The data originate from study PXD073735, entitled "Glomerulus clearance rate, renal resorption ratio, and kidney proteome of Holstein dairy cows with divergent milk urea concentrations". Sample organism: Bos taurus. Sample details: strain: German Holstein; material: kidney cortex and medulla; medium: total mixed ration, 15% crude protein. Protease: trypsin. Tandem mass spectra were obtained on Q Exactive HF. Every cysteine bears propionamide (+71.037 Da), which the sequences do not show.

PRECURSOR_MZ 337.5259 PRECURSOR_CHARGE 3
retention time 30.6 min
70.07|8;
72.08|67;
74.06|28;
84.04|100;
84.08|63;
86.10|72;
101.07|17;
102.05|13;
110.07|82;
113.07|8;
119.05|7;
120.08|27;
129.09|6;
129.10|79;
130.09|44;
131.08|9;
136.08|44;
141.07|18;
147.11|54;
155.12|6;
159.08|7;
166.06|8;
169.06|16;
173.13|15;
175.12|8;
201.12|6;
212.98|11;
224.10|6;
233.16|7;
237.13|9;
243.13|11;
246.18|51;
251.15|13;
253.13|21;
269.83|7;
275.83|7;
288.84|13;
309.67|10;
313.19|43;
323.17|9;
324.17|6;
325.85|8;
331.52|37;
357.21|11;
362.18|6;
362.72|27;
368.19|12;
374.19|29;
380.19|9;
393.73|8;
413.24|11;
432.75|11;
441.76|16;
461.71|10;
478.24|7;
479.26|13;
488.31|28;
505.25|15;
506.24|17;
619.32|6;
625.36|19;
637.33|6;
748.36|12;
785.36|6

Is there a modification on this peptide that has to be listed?
The answer is no.

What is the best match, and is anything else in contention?
QGTVHLEVK, 99%

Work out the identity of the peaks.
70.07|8 ?;
72.08|67 immonium V;
74.06|28 y1++;
84.04|100 immonium E-H2O;
84.08|63 immonium K-NH3;
86.10|72 immonium L/I;
101.07|17 a1;
102.05|13 immonium E;
110.07|82 immonium H;
113.07|8 ?;
119.05|7 ?;
120.08|27 ?;
129.09|6 ?;
129.10|79 y1-H2O;
130.09|44 y1-NH3;
131.08|9 GT-CO internal;
136.08|44 ?;
141.07|18 GT-H2O internal;
147.11|54 y1;
155.12|6 ?;
159.08|7 GT internal;
166.06|8 ?;
169.06|16 b2-NH3;
173.13|15 TV-CO internal;
175.12|8 ?;
201.12|6 TV internal;
212.98|11 ?;
224.10|6 ?;
233.16|7 ?;
237.13|9 VH internal;
243.13|11 LE internal;
246.18|51 y2;
251.15|13 HL internal;
253.13|21 b5-H2O++;
269.83|7 ?;
275.83|7 y7+++;
288.84|13 ?;
309.67|10 b6-H2O++;
313.19|43 y5++;
323.17|9 ?;
324.17|6 ?;
325.85|8 ?;
331.52|37 precursor-H2O+++;
357.21|11 y3-H2O;
362.18|6 HLE-H2O internal;
362.72|27 y6++;
368.19|12 b4-H2O;
374.19|29 b7-H2O++;
380.19|9 HLE internal;
393.73|8 ?;
413.24|11 y7++;
432.75|11 y8-H2O++;
441.76|16 y8++;
461.71|10 ?;
478.24|7 ?;
479.26|13 VHLE internal;
488.31|28 y4;
505.25|15 b5-H2O;
506.24|17 b5-NH3;
619.32|6 b6-NH3;
625.36|19 y5;
637.33|6 ?;
748.36|12 b7-NH3;
785.36|6 ?